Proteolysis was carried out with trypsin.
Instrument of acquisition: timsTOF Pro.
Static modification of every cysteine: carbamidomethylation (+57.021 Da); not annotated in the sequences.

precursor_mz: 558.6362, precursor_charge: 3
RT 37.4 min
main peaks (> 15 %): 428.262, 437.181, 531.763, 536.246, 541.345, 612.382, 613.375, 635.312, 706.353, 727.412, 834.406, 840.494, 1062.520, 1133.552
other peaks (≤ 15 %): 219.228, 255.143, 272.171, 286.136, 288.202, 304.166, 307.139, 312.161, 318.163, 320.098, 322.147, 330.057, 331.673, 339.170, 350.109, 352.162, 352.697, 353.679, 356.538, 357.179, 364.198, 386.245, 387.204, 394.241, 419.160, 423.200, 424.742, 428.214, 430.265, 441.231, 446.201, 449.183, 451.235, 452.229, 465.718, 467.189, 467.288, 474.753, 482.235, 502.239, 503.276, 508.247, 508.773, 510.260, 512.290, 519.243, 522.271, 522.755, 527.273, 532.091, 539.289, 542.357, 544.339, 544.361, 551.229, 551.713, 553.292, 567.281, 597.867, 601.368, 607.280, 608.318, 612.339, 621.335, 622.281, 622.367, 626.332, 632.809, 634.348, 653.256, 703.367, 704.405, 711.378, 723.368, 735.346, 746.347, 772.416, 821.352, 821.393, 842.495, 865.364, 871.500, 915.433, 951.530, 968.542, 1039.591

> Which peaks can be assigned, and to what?
y2-17 = 255.143; y2 = 272.171; b6(2+) = 318.163; b3 = 322.147; internal-HDV = 352.162; b7(2+) = 353.679; internal-QLD = 357.179; b4-18 = 419.160; internal-AQLD = 428.214; y4 = 428.262; b4 = 437.181; a5 = 508.247; b10-18(2+) = 522.755; b10(2+) = 531.763; b5 = 536.246; y5 = 541.345; b11(2+) = 567.281; y6 = 612.382; b6 = 635.312; b7 = 706.353; y7 = 727.412; b8 = 834.406; y8 = 840.494; y9-17 = 951.530; y9 = 968.542; y10 = 1039.591; b10 = 1062.520; b11 = 1133.552

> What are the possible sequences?
PSHDVVAQLDALGVPR
Confidence: 0.99

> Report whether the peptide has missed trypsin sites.
None present.

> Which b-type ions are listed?
b3, b4, b5, b6, b7, b8, b10 and b11.